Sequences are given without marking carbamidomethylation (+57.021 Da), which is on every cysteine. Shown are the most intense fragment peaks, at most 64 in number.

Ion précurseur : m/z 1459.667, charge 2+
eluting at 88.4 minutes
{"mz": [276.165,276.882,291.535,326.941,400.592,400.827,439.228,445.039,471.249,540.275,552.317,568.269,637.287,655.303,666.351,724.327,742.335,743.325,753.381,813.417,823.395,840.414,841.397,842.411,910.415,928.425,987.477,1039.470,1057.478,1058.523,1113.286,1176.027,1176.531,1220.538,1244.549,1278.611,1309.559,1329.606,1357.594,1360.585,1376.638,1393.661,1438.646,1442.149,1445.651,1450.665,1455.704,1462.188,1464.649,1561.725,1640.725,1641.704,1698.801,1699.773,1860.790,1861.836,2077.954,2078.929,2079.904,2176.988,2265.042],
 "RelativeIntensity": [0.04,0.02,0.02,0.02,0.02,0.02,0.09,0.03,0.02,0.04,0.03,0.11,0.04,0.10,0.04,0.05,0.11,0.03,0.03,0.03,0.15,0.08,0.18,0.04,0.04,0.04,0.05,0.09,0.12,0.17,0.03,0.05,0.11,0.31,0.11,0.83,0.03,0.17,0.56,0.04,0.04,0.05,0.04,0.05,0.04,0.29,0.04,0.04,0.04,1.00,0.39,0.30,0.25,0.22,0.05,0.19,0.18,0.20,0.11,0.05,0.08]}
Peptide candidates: {"LSTEHSSVSEYHPADGYAFSSNIYTR": 0.99}
Chemical formula: C128H184N34O45
Share of listed intensity explained: 83%
Backbone bonds with an ion: 20 of 25
Species: Homo sapiens
Measured neutral mass: 2917.319 Da
Fragment assignments:
1561.725	y(14)
1278.611	y(11)
1357.594	b(12)
1640.725	b(15)
1220.538	b(11)
1450.665	p-H2O++
1698.801	y(15)
2078.929	b(19)
1861.836	y(16)
841.397	b(8)
2077.954	y(18)
1058.523	y(9)
1329.606	a(12)
823.395	b(8)-H2O
1057.478	b(10)
1244.549	y(22)++
568.269	b(5)
1176.531	y(21)++ 13C
742.335	b(7)
655.303	b(6)
1039.470	y(18)++
439.228	y(3)
840.414	y(7)
724.327	b(7)-H2O
987.477	y(8)
1860.790	b(17)
2176.988	y(19)
1176.027	y(21)++
1393.661	y(12)
928.425	b(9)
1464.649	y(13)
540.275	a(5)
637.287	b(6)-H2O
276.165	y(2)
910.415	b(9)-H2O
666.351	y(5)
753.381	y(6)
552.317	y(4)

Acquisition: Sample species: Homo sapiens. Conditions of this sample: strain: LoVo. Digestion of the proteins employed trypsin. The peptide ions were fragmented by HCD.